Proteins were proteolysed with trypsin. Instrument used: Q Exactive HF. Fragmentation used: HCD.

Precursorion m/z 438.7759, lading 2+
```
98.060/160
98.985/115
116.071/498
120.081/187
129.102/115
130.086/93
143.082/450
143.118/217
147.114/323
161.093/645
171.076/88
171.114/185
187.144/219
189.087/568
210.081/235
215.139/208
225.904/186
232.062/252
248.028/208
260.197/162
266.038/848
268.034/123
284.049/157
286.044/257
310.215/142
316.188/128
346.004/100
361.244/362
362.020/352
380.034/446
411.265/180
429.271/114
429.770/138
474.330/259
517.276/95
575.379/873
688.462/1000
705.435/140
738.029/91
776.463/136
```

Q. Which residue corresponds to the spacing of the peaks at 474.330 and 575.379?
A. The peaks are 101.049 apart, matching threonine (T) with residue mass 101.048.

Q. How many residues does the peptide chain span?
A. It contains 8 residues.

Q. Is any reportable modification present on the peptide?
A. Modifications to report: none.

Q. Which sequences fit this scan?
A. STLTITLK [very strong]

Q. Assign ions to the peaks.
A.
129.102	y1-H2O+
130.086	y1-NH3+
147.114	y1+
161.093	a2+
171.076	b2-H2O+
187.144	int TL-CO
189.087	b2+
215.139	int TL
260.197	y2+
316.188	int TLT
361.244	y3+
429.271	int TLTI
429.770	precursor-H2O++
474.330	y4+
575.379	y5+
688.462	y6+

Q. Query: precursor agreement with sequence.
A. Error +5.1 ppm vs. calculated m/z 438.7737.